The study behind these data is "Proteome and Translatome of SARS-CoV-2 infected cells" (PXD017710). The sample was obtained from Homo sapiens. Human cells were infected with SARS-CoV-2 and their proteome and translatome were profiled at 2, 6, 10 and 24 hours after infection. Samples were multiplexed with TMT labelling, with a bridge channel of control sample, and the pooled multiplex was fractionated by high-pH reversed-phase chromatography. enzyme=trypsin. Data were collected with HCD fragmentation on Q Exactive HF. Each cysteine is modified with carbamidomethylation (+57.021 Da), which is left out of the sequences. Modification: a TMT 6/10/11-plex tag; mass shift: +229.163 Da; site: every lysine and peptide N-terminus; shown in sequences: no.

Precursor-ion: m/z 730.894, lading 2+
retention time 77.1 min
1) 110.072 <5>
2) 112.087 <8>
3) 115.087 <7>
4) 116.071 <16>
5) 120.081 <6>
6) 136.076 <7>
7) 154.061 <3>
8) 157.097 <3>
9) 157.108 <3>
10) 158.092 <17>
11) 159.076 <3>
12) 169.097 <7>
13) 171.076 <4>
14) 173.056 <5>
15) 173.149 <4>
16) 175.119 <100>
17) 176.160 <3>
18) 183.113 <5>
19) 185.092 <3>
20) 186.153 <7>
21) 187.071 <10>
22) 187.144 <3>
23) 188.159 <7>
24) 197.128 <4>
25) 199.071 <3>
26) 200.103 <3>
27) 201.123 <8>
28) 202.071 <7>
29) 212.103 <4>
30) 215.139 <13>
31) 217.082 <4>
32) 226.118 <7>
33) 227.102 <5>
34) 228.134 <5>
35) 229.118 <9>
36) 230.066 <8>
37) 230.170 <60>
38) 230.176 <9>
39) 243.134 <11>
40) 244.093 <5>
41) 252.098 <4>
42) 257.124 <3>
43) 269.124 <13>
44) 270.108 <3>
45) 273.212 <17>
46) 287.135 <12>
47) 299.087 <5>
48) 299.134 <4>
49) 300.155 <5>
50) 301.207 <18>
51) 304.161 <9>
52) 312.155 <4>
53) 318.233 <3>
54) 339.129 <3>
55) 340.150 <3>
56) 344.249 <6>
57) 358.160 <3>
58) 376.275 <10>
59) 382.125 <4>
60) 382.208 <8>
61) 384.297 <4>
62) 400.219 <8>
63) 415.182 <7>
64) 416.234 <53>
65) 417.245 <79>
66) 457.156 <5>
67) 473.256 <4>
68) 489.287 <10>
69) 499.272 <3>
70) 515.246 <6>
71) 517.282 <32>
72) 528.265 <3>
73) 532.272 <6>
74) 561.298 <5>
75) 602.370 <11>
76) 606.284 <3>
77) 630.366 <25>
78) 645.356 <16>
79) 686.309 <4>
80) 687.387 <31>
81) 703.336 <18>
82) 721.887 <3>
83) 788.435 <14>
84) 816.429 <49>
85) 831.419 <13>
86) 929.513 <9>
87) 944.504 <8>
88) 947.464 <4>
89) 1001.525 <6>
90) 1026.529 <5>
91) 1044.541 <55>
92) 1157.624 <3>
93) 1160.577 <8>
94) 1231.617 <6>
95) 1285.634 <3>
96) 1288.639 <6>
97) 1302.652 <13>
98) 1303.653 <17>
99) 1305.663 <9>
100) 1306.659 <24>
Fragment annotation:
| m/z | ion |
|---|---|
| 112.087 | imm(R-NH3) |
| 157.108 | y(1)-H2O |
| 158.092 | y(1)-NH3 |
| 159.076 | internal GE-CO |
| 175.119 | y(1) |
| 187.071 | internal GE |
| 187.144 | internal TL-CO |
| 197.128 | internal TL-H2O |
| 199.071 | internal DT-H2O |
| 201.123 | internal LD-CO |
| 215.139 | internal TL |
| 217.082 | internal DT |
| 229.118 | internal LD |
| 230.170 | intact tag |
| 243.134 | internal EL |
| 273.212 | a(1) |
| 287.135 | y(2)-NH3 |
| 300.155 | internal LGE |
| 301.207 | b(1) |
| 304.161 | y(2) |
| 340.150 | internal ELD-H2O |
| 358.160 | internal ELD |
| 400.219 | y(3)-NH3 |
| 415.182 | internal GELD |
| 416.234 | b(2) |
| 417.245 | y(3) |
| 489.287 | a(3) |
| 499.272 | b(3)-H2O |
| 515.246 | y(4)-NH3 |
| 517.282 | b(3) |
| 532.272 | y(4) |
| 602.370 | a(4) |
| 630.366 | b(4) |
| 645.356 | y(5) |
| 687.387 | b(5) |
| 721.887 | precursor-H2O 2+ |
| 788.435 | a(6) |
| 816.429 | b(6) |
| 831.419 | y(7) |
| 929.513 | b(7) |
| 944.504 | y(8) |
| 1026.529 | b(8)-H2O |
| 1044.541 | b(8) |
| 1157.624 | b(9) |
| 1160.577 | y(10) |
ID: ADTLGELDLER (prob. 99%)
PTMs: only the fixed ones
Neutral mass: 1459.773 Da